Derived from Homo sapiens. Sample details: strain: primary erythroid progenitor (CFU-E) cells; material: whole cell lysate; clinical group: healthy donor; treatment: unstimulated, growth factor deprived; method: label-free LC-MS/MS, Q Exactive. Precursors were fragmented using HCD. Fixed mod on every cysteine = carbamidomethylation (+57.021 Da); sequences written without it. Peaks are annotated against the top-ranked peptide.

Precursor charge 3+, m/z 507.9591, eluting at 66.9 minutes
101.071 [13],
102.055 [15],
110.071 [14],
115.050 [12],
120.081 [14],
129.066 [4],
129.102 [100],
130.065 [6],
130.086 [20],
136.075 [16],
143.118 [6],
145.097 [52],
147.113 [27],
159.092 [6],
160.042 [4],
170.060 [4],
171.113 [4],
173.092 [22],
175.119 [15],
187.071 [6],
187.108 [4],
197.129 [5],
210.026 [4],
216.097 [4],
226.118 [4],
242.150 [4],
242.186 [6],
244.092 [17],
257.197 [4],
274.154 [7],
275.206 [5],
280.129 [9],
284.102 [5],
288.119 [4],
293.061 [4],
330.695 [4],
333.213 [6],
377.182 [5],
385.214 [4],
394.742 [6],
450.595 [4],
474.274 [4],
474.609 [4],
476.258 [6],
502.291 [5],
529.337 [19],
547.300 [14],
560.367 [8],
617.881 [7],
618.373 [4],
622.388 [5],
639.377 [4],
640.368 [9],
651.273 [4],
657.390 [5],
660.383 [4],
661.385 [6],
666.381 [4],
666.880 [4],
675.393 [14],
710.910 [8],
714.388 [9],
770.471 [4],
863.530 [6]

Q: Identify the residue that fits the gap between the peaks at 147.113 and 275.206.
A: Spacing 128.093 -> lysine (K), residue mass 128.095.

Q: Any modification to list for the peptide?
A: None to report.

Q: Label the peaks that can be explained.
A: 147.113 -> y1, 275.206 -> y2, 622.388 -> y5, 863.530 -> y7, 560.367 -> y9^2+, 617.881 -> y10^2+, 675.393 -> y11^2+, 450.595 -> y11^3+, 710.910 -> y12^2+, 474.274 -> y12^3+, 173.092 -> b2, 288.119 -> b3, 129.102 -> y1-18, 130.086 -> y1-17, 257.197 -> y2-18, 666.381 -> y11-18^2+, 666.880 -> y11-17^2+, 145.097 -> a2, 502.291 -> p-17^3+, 101.071 -> imm(Q), 120.081 -> imm(F), 474.609 -> y12^3+ M+1

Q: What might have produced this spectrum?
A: TADDKKLQFSLKK
Match confidence: 0.99